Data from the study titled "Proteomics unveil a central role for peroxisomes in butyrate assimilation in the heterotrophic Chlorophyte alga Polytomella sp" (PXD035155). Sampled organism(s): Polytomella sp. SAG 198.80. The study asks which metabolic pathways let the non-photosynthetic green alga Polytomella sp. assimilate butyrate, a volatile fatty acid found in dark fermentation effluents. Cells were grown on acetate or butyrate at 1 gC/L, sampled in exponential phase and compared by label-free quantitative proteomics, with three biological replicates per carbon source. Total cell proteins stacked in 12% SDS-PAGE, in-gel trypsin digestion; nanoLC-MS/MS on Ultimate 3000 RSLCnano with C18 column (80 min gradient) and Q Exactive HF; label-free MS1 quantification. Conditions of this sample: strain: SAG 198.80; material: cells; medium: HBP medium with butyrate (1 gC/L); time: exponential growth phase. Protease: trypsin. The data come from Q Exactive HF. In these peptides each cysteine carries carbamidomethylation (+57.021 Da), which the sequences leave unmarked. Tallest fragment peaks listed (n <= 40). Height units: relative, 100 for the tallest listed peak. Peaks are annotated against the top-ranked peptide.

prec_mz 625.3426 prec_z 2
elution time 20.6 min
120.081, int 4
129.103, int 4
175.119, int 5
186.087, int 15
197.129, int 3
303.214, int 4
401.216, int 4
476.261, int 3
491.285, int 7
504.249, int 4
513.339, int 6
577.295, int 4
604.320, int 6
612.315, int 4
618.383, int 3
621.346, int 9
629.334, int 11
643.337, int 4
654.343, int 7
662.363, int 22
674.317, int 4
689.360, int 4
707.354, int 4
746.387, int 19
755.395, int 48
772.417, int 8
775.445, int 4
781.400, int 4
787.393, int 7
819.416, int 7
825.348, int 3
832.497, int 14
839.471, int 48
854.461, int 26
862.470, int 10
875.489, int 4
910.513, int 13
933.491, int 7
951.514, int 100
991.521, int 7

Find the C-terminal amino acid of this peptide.
K (lysine).

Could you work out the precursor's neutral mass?
1248.671 Da, the result of (m/z minus 1.00728) times 2.

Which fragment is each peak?
491.285,y5
654.343,y6
755.395,y7
854.461,y8
951.514,y9
476.261,y9^2
186.087,b2
129.103,y1-18
197.129,int(PV)

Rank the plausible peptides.
ANLPVTYGSSIK
Confidence in the match: secure

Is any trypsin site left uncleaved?
No missed cleavages.

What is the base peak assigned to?
m/z 951.514 is identified as y9, representing the last 9 residues (PVTYGSSIK), charge 1+.